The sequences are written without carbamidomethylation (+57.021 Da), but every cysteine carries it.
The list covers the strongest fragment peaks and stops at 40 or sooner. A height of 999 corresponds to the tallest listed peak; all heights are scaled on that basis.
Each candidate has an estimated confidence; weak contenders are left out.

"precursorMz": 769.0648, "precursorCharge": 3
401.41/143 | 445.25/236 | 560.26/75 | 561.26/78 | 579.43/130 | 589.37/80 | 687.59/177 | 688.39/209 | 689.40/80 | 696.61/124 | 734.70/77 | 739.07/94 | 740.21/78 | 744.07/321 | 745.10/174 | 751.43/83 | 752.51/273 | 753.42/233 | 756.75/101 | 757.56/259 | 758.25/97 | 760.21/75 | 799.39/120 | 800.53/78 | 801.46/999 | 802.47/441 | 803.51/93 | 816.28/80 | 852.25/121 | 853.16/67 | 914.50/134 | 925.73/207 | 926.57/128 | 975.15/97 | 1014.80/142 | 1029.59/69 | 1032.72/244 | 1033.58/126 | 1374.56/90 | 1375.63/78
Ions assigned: 589.37 is y5, 401.41 is y7++, 914.50 is y8, 1029.59 is y9, 852.25 is y15++, 925.73 is y16++, 975.15 is y17++, 1032.72 is y18++, 696.61 is b12++, 799.39 is b7-H2O, 579.43 is b10-H2O++, 744.07 is b13-H2O++, 801.46 is y7 or y14++, 800.53 is b7-H2O iso1
Candidate: QLDVFTIKDDTDIPDVTEIK [0.90]
Modifications: none
Elemental formula: C102H165N23O37
Monoisotopic mass: 2304.1737 Da
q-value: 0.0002
Observed mass: 2304.173 Da

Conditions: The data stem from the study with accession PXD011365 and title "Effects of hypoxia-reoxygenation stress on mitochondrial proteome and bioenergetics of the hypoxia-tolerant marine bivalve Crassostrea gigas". Organism(s): Magallana gigas. Experimental condition: material: gill mitochondria; extract: phosphoprotein-enriched mitochondrial proteins. Protease for the digest: trypsin. Fragment m/z values are accurate only to about 0.5.